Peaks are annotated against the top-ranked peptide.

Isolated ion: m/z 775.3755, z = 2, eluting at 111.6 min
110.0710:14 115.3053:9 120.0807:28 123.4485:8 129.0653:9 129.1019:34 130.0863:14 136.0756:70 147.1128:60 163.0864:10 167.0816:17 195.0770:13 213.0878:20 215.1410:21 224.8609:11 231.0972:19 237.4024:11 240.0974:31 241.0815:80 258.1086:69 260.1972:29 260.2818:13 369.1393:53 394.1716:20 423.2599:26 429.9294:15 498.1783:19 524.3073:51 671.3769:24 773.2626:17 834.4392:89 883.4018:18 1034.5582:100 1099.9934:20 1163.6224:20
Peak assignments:
immonium F: 120.0807
y1-H2O: 129.1019
y1-NH3: 130.0863
immonium Y: 136.0756
y1: 147.1128
a2: 231.0972
int. EQ-H2O: 240.0974
b2-H2O: 241.0815
int. EQ: 258.1086
y2: 260.1972
b3-H2O: 369.1393
y3: 423.2599
b4-H2O: 498.1783
y4: 524.3073
y5: 671.3769
y6: 834.4392
y8: 1034.5582
Sequence: EEQESLYFTYIK (confidence 95%); EQEESLYFTYIK (confidence 5%)
Elemental formula: C72H104N14O24
Share of listed intensity explained: 75%
Protein: Type IIS restriction enzyme R protein (MBOIIR) (A0A6F8EMR2)
Location: 387-398
Precursor neutral mass: 1548.736 Da
Residues the ladder does not order: E1-E4, S5-L6

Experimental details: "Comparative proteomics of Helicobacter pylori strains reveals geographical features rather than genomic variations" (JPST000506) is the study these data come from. The sample: organism: Helicobacter pylori. The peptides come from proteins digested with trypsin.